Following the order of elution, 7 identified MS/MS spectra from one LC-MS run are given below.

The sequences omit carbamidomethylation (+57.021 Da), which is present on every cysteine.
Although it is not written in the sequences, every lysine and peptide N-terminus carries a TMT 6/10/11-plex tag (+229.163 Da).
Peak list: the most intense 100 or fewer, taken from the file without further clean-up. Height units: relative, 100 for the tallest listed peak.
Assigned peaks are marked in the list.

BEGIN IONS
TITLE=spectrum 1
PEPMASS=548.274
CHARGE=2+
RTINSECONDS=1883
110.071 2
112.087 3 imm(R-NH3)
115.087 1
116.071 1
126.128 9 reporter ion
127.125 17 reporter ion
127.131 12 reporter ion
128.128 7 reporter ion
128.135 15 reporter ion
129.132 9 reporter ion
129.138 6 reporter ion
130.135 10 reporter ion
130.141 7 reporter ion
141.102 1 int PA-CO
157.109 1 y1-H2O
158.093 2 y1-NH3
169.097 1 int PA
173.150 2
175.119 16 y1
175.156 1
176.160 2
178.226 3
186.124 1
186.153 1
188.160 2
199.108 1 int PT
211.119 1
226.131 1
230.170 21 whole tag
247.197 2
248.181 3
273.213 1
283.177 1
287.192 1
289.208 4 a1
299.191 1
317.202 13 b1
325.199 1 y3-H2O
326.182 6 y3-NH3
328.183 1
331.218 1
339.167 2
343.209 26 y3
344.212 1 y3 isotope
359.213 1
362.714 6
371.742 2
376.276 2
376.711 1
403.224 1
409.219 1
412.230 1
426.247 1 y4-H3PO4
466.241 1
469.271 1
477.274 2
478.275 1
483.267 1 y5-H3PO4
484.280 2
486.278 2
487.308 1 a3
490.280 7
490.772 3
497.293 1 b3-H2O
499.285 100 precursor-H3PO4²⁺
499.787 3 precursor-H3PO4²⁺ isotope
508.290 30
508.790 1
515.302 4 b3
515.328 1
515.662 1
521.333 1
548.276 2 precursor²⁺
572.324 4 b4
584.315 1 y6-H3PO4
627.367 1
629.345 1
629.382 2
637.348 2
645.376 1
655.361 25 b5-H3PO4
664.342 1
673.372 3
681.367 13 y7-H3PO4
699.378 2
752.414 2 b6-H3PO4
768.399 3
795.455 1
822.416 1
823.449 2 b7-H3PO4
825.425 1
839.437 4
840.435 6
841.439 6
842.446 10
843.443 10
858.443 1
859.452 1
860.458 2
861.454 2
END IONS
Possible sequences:
1. SPTGT[+79.9663]PAR	almost certain
Intensity explained: 69%
Order taken from the database: P2-T3, P6-A7

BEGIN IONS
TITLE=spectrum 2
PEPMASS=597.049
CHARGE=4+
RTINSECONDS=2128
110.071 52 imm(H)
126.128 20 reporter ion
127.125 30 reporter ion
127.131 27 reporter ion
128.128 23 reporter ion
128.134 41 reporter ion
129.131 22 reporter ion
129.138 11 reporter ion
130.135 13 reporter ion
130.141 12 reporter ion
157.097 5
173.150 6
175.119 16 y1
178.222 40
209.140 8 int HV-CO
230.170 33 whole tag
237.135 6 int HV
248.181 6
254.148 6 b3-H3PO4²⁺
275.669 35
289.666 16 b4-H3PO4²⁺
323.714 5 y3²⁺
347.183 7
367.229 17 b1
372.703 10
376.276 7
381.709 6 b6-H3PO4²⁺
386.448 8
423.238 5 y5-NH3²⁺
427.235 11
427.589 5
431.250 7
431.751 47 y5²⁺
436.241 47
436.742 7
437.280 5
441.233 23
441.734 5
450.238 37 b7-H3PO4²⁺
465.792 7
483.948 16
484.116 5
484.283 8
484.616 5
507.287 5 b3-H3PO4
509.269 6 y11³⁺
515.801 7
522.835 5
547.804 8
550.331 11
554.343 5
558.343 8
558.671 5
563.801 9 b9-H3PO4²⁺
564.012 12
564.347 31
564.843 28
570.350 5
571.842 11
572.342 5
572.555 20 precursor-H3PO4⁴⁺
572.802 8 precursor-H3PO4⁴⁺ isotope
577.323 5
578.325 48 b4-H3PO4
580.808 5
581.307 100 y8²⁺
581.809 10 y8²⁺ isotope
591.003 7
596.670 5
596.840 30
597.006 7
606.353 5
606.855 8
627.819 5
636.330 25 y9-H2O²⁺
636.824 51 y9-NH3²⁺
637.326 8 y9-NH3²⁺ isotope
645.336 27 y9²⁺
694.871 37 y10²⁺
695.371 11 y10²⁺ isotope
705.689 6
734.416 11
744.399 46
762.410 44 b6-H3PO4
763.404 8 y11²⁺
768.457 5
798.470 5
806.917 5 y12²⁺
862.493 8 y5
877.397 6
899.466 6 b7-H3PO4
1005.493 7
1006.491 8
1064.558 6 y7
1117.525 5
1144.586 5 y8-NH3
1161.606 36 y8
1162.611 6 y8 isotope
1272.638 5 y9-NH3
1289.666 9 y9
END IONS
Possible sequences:
1. HAS[+79.9663]APSHVQPSDSEKNR	almost certain
Intensity explained: 62%
Order taken from the database: A2-P5, S11-D12, S13-E14, K15-N16

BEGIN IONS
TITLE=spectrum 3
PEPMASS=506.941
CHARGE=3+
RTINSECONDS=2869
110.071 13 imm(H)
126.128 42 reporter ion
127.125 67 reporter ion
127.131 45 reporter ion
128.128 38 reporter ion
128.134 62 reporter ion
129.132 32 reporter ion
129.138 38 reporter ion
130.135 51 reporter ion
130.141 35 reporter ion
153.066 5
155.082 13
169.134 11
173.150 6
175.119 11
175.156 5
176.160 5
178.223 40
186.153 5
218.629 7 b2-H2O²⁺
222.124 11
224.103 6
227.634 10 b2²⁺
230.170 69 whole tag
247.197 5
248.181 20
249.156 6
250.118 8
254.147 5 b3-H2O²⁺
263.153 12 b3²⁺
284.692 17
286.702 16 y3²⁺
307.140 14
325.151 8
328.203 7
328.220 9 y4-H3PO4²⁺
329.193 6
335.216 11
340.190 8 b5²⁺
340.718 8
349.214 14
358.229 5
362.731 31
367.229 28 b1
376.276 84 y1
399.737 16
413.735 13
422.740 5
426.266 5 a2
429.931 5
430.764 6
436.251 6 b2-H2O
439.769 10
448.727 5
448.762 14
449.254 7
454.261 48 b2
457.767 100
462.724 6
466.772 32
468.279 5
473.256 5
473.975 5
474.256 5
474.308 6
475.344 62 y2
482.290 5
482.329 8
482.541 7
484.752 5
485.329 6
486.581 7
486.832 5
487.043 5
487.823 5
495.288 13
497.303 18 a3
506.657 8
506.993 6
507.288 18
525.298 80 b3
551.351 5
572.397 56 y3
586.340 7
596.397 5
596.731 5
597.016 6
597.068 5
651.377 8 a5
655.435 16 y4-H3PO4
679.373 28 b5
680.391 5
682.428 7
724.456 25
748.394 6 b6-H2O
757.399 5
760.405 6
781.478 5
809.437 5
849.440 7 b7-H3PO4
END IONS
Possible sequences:
1. HSAPGST[+79.9663]PVK	highly likely
2. HSAPGS[+79.9663]TPVK	less likely
Intensity explained: 59%
Order taken from the database: P4-G5, S6-T7

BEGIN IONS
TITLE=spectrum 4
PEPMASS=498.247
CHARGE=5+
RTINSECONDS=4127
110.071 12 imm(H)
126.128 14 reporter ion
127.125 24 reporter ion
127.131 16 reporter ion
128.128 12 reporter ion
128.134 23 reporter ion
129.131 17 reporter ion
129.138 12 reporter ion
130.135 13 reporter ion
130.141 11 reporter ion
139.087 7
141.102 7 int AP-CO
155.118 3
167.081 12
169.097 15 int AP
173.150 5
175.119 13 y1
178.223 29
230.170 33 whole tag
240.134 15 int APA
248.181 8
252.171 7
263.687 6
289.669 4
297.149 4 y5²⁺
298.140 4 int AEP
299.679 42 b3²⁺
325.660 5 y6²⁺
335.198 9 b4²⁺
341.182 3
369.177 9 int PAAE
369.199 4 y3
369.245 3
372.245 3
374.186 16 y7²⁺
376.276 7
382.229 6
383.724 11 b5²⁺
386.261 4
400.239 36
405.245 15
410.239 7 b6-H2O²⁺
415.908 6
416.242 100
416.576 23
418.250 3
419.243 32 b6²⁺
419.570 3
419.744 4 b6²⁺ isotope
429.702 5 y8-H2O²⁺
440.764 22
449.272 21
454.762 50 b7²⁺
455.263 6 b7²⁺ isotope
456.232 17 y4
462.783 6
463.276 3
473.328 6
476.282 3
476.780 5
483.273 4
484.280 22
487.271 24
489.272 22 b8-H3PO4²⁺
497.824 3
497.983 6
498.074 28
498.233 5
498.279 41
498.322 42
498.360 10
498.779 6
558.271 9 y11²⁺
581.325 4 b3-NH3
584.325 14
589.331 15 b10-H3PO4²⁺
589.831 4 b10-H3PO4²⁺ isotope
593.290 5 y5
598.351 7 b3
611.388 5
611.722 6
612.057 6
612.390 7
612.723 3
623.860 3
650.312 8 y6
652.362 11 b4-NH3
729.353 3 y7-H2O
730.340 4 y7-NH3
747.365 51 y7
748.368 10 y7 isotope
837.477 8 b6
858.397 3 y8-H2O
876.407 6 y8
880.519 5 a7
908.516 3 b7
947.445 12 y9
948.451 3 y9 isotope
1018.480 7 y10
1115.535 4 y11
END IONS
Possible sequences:
1. RPDAPAAS[+79.9663]LSPPAAEPGHSGHR	highly likely
2. RPDAPAASLS[+79.9663]PPAAEPGHSGHR	less likely
Intensity explained: 53%
Order taken from the database: R1-D3, S8-P11, G20-H21

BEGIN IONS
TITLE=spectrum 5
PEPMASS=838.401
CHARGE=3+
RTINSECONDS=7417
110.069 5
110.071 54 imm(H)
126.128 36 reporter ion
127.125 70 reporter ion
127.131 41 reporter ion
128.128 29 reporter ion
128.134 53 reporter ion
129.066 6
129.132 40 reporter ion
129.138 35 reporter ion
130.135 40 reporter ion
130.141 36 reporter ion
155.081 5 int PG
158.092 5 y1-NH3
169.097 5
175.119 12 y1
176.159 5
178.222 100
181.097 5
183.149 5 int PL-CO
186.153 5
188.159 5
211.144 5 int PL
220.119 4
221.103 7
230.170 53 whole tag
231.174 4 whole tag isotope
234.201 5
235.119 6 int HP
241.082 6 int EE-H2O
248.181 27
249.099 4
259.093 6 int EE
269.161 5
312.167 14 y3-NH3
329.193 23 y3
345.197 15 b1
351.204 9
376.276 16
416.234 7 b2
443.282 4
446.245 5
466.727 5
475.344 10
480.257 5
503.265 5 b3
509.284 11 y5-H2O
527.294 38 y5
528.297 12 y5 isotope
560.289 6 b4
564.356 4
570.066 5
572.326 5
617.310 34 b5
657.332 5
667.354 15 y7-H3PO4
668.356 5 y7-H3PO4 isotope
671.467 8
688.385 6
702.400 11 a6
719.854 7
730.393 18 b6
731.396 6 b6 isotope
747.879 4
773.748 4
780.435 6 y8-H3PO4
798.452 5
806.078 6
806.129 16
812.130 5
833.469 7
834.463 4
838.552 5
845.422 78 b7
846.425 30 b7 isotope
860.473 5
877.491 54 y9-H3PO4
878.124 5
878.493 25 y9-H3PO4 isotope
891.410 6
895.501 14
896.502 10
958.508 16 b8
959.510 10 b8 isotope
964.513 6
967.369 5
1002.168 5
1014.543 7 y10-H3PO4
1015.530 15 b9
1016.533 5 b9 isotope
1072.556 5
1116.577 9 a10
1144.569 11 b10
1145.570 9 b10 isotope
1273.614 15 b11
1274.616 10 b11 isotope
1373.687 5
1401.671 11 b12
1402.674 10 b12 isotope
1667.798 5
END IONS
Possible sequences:
1. DASGGIDLGEEQHPLGT[+79.9663]PTPGR	almost certain
Intensity explained: 73%
Order taken from the database: H13-T17, P18-T19, P20-G21

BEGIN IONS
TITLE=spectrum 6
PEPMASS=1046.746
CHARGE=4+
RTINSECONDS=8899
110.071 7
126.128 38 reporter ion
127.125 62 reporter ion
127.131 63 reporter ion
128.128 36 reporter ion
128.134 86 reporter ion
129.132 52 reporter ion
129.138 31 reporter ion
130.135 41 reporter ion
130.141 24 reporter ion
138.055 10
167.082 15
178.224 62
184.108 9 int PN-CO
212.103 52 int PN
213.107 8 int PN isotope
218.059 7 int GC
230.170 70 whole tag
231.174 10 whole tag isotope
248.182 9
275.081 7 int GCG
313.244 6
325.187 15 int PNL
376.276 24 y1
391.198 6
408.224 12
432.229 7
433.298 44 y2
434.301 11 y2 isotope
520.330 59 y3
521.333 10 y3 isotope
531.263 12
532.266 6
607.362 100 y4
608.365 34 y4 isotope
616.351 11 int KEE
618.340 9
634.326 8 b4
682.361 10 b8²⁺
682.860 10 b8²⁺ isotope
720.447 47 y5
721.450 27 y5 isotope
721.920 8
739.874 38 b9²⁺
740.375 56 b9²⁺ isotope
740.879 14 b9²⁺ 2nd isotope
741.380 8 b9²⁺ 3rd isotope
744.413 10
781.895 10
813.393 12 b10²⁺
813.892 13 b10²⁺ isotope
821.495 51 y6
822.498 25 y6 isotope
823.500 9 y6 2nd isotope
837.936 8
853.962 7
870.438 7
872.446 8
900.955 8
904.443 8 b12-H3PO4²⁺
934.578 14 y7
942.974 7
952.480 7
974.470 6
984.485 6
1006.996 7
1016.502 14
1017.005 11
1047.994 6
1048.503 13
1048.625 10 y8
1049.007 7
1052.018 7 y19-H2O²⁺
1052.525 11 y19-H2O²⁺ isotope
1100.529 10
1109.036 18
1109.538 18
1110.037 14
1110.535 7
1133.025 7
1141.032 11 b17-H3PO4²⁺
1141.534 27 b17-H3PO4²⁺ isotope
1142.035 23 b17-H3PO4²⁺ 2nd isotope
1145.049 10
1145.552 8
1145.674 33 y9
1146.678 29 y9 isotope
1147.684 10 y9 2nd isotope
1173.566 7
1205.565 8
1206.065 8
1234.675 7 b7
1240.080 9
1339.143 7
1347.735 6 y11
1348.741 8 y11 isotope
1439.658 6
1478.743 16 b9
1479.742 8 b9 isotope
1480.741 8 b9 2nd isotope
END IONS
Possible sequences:
1. STSENKEEDM[+15.9949]LS[+79.9663]GTEADAGCGLSDPNLTLSSGK	highly likely
2. STSENKEEDM[+15.9949]LSGT[+79.9663]EADAGCGLSDPNLTLSSGK	less likely
Intensity explained: 77%
Order taken from the database: S1-E4, N5-E7, L11-L22, S23-D24

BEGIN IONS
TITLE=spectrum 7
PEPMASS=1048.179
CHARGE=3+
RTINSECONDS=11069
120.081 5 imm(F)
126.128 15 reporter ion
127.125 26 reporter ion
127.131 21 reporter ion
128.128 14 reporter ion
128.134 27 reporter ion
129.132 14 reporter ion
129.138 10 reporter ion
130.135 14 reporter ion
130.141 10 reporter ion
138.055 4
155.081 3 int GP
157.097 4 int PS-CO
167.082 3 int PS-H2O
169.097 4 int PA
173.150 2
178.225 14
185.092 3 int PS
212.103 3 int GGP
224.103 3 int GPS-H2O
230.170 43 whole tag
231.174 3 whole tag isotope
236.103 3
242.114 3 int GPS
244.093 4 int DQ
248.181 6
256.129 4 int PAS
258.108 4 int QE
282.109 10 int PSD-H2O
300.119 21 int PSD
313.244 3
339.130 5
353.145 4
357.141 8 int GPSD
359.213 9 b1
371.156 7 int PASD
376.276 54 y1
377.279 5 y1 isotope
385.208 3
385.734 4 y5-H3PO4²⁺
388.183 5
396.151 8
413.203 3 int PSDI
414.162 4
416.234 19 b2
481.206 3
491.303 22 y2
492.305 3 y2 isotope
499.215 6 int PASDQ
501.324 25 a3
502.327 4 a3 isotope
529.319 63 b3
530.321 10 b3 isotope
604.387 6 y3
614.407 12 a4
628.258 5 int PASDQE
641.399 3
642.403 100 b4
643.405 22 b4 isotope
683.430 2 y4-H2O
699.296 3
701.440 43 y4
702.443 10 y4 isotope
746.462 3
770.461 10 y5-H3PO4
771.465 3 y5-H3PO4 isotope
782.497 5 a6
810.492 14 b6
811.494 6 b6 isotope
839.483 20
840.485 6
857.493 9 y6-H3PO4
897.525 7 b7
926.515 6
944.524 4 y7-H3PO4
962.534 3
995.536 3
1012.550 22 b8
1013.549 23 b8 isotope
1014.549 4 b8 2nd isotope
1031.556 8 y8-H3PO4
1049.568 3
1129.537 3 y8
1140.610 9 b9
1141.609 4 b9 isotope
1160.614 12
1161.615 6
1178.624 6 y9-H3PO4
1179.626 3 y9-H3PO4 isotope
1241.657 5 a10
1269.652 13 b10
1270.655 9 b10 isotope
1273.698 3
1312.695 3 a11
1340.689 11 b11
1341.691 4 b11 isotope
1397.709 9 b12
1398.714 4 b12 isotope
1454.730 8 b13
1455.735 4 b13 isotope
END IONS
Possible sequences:
1. EGLLPASDQEAGGPSDIFSSSS[+79.9663]PLDK	almost certain
Intensity explained: 87%
Order taken from the database: P5-A6, P14-F18, S19-S22

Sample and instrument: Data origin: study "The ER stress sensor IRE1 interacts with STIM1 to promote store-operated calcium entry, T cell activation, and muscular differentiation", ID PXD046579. The sample analysed here came from Mus musculus. Experimental condition: strain: mouse embryonic fibroblasts; material: cells; medium: 25 mM glucose medium; extract: Fe-NTA phosphopeptide enrichment; mixed genotypes: IRE1 knockout and IRE1 knockout with IRE1-HA re-expression. The digestion used trypsin. Mass spectrometer: Orbitrap Fusion Lumos. Fragmentation method: HCD.